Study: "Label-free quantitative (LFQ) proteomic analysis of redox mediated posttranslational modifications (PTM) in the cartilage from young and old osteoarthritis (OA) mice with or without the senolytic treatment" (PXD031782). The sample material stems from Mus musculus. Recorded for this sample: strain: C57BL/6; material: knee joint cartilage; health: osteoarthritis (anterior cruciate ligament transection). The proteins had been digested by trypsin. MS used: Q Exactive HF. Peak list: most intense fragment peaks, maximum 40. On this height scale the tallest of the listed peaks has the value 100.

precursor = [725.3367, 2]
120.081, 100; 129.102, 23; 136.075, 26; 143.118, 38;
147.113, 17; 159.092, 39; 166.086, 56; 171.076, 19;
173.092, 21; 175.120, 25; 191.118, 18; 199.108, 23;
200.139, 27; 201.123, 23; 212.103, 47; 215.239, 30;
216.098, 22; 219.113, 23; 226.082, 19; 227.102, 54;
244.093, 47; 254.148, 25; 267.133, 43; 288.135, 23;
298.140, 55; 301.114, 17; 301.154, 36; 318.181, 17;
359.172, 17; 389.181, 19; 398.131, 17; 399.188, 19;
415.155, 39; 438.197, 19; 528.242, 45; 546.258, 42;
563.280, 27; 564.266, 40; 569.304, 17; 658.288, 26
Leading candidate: NEGNIFPNPEATF, firm
PTMs: none
Monoisotopic mass: 1448.6572 Da
Mass error: +1.1 ppm
Share of listed intensity explained: 62%
Bond coverage: 7 of 12
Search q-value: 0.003
Observed mass: 1448.659 Da
Cleavage: one end was not made by the enzyme
Order not shown by the fragments: N1-E2, F6-N8, P9-A11
Peak assignments: imm. F = 120.081, y1 = 166.086, int. PEA = 298.140, int. PE = 227.102, int. PN = 212.103, b2 = 244.093, b5 = 528.242, y2 = 267.133, y5-H2O = 546.258, y5 = 564.266, b4 = 415.155, b6-NH3 = 658.288, int. PE-CO = 199.108, a2 = 216.098, int. AT = 173.092, b2-H2O = 226.082, int. PEAT = 399.188, int. PNPE = 438.197, b3 = 301.114, b4-NH3 = 398.131, int. FPN = 359.172